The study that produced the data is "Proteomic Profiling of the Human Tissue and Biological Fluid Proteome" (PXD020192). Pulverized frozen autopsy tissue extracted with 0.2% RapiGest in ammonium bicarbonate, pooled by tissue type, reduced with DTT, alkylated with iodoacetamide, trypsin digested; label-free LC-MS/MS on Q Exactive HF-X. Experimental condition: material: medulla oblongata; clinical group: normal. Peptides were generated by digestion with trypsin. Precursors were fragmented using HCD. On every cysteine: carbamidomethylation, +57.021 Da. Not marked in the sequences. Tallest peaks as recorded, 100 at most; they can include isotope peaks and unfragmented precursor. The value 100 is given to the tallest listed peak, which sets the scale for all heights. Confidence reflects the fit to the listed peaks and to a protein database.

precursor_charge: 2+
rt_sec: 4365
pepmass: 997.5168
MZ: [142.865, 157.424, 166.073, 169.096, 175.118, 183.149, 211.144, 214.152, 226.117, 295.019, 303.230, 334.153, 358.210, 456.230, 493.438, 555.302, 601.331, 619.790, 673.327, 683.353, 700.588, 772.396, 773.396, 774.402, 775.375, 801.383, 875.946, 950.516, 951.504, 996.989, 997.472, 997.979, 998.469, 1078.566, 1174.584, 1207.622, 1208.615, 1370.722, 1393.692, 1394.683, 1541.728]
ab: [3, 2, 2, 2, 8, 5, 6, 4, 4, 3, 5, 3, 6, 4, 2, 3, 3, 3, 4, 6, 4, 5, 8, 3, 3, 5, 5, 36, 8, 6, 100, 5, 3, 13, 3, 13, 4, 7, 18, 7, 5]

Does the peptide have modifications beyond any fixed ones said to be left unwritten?
None.

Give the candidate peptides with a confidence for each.
GSVPLFWEQPGLQVGSHR
How sure: near certain, 99%

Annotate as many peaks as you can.
175.118 = y1, 456.230 = y4, 555.302 = y5, 683.353 = y6, 950.516 = y9, 1078.566 = y10, 1207.622 = y11, 1393.692 = y12, 875.946 = y15 2+, 601.331 = b6, 226.117 = b3-H2O, 183.149 = internal-PL-CO, 211.144 = internal-PL, 334.153 = internal-FW, 358.210 = internal-PLF, 673.327 = internal-PLFWE, 1208.615 = y11 isotope, 1394.683 = y12 isotope

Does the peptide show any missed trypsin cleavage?
There are none.

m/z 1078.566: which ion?
m/z 1078.566 is assigned as y10, that is, the last 10 residues (QPGLQVGSHR), charge 1+.